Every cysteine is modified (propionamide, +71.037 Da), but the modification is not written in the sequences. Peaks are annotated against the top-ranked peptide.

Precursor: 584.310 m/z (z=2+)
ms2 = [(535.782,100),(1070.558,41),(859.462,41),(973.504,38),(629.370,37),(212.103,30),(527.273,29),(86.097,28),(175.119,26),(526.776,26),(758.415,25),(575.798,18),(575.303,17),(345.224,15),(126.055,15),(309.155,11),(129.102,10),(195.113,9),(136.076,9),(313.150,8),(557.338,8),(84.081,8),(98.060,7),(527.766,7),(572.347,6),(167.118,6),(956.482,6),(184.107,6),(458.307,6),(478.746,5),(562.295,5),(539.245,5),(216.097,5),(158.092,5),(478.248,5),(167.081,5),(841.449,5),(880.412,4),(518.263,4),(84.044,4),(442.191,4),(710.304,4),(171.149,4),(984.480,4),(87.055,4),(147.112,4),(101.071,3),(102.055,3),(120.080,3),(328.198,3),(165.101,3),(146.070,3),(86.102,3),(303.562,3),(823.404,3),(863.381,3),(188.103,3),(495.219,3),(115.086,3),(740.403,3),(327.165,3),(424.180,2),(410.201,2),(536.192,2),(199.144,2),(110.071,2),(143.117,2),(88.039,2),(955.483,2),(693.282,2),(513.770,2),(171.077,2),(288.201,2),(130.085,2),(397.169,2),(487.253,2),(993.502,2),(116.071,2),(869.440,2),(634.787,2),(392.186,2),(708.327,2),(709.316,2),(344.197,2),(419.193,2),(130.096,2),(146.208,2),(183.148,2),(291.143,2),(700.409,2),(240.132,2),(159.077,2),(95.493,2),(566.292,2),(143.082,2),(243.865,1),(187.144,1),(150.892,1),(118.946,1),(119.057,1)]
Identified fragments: imm E-H2O at 84.044, imm L/I at 86.097, imm N at 87.055, imm E at 102.055, y1-NH3 at 158.092, a2 at 167.118, y1 at 175.119, internal PN-CO at 184.107, internal NT-CO at 188.103, b2 at 195.113, internal PN at 212.103, internal NT at 216.097, y2 at 288.201, b3-H2O at 291.143, b3 at 309.155, internal PNT at 313.150, y3-NH3 at 328.198, y3 at 345.224, b4-H2O at 392.186, b4 at 410.201, internal PNTE at 442.191, y4 at 458.307, y9-H2O²⁺ at 478.248, y9-NH3²⁺ at 478.746, y9²⁺ at 487.253, y10-H2O²⁺ at 526.776, y10-NH3²⁺ at 527.273, y10²⁺ at 535.782, b5 at 539.245, y5 at 572.347, precursor-H2O²⁺ at 575.303, precursor-NH3²⁺ at 575.798, y6 at 629.370, b7-NH3 at 693.282, b7 at 710.304, y7-H2O at 740.403, y7 at 758.415, y8-H2O at 841.449, y8 at 859.462, b9-NH3 at 863.381, b9 at 880.412, y9-H2O at 955.483, y9-NH3 at 956.482, y9 at 973.504, b10 at 993.502, y10 at 1070.558
First choice: PPNTEGNIGIR [99%]
PTMs: none
Molecular formula: C49H82N16O17
Explained intensity: 77%
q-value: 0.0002
Protein's organism: Bos taurus
Neutral mass: 1166.605 Da
Order not shown by the fragments: none

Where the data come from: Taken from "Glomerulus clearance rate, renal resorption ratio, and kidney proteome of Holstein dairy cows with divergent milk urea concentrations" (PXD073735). Species: Bos taurus. Kidney cortex and medulla powder was lysed, separated by SDS-PAGE, and each lane cut into 10 slices for in-gel trypsin digestion. Peptides were run on EASY-nLC 1200 C18 nanoLC with a Q Exactive HF Orbitrap; slice data merged per animal. Sample conditions: strain: German Holstein; material: kidney cortex and medulla; medium: total mixed ration, 15% crude protein. Digestion of the proteins employed trypsin. Mass spectrometer used: Q Exactive HF.